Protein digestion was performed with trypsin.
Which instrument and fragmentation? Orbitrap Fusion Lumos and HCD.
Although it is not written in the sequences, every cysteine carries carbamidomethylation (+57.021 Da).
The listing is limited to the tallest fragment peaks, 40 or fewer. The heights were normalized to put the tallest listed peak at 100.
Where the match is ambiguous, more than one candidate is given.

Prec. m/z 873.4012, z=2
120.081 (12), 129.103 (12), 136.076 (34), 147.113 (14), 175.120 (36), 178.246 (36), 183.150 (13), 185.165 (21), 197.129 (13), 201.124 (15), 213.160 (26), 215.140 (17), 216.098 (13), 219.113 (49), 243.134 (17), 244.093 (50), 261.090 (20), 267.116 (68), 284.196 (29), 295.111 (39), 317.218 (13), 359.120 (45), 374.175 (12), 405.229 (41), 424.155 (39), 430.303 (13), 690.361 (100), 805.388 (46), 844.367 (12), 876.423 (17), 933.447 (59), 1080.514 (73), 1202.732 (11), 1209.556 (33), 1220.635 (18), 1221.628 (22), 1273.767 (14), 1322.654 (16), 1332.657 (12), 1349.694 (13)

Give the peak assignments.
y1 175.12
y3 405.23
y6 690.36
y7 805.39
y8 876.42
y9 933.45
y10 1080.51
y11 1209.56
y12 1322.65
b2 295.11
b3 424.16
a2 267.12
internal EL-28 215.14
internal EL 243.13
internal GAN(+0.98) 244.09
internal ME 261.09
internal MEL 374.18
Imm-F 120.08
Imm-Y 136.08

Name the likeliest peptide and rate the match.
YMELEFGAN(+0.98)GLDVMR, firm

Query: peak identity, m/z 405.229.
Ion: y3. m/z: 405.229. Corresponds to the last 3 residues (VMR), charge 1+.